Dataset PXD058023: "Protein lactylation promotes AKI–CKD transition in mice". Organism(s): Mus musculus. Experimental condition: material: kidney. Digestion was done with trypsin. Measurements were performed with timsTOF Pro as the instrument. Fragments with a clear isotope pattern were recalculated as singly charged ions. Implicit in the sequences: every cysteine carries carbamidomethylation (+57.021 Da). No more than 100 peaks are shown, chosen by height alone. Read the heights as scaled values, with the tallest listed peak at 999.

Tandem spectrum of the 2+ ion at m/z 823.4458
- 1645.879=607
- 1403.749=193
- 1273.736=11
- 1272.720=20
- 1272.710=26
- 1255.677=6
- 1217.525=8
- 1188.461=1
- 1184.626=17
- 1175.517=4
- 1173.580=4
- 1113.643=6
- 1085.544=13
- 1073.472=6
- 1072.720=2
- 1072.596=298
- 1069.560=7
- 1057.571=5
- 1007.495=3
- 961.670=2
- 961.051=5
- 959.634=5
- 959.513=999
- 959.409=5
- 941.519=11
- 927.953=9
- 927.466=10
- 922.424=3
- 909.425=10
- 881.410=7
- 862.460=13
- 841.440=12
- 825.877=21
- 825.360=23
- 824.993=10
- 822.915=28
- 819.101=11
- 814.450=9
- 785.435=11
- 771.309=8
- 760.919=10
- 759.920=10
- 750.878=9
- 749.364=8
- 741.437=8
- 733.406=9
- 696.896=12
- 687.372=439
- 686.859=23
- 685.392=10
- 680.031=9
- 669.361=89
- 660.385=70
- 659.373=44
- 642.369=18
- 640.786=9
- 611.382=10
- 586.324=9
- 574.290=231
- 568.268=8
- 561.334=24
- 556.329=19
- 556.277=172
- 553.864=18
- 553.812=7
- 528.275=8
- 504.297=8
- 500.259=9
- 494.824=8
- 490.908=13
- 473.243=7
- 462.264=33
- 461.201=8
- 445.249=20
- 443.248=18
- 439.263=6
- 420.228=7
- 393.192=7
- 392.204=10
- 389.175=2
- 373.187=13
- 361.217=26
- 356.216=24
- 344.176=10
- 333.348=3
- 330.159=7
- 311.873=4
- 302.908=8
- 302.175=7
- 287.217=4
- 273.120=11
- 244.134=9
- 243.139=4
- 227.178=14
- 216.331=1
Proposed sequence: ELMK[Lactyl]LPSDVVTSVR (75%)
Measured neutral mass: 1644.877 Da
Peak assignments: 361.217: y3, 445.249: internal-LMK[Lactyl], 462.264: y4, 556.277: b4-H2O, 561.334: y5, 574.290: b4, 659.373: a5, 669.361: b5-H2O, 686.859: b12(2+), 687.372: b5, 814.450: parent-H2O(2+), 862.460: y8, 959.513: y9, 1072.596: y10, 1085.544: b9, 1184.626: b10, 1255.677: y11-NH3, 1272.720: y11, 1403.749: y12, 1645.879: parent